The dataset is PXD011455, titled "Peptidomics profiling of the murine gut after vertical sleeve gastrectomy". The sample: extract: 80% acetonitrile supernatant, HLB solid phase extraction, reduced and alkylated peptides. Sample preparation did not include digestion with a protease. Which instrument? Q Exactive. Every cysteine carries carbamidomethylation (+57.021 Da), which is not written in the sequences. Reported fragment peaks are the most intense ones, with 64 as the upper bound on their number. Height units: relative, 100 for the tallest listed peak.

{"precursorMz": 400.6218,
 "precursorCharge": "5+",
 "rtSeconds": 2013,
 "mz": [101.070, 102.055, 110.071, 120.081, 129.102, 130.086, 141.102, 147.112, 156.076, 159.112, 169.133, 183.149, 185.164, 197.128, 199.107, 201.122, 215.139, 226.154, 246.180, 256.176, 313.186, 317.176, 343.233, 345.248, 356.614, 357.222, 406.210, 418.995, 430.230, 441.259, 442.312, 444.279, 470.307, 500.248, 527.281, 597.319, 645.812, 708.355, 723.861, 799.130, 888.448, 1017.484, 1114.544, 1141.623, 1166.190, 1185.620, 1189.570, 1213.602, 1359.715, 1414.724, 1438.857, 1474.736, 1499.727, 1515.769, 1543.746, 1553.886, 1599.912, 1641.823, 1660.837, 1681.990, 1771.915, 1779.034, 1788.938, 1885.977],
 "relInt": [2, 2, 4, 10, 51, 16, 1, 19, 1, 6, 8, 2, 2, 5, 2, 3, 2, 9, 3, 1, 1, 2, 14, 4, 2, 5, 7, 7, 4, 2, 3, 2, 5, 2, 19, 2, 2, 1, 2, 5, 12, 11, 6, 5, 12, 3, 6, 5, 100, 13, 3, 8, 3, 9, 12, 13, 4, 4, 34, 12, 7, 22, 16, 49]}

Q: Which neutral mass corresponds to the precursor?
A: M = (m/z − 1.00728) × 5 = 1998.073 Da.

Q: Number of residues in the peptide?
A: Residue count: 17.

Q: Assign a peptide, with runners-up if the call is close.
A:
  IPKSVDWREKGCVTPVK (0.99)

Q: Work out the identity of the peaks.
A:
1359.715,y(11)
129.102,y(1)-H2O
1885.977,y(16)
1660.837,y(14)
527.281,int PKSVD
147.112,y(1)
130.086,y(1)-NH3
1788.938,y(15)
343.233,y(3)
226.154,int PK
1474.736,y(12)
169.133,int PV-CO
1771.915,y(15)-NH3
197.128,int PV
430.230,int KSVD
246.180,y(2)
201.122,int VT
444.279,y(4)
199.107,int TP
102.055,imm E
183.149,a(2)
313.186,int PKS

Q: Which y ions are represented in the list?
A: y1, y2, y3, y4, y11, y12, y14, y15 and y16.

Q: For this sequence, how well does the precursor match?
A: Calculated m/z 400.6217 implies an error of +0.3 ppm.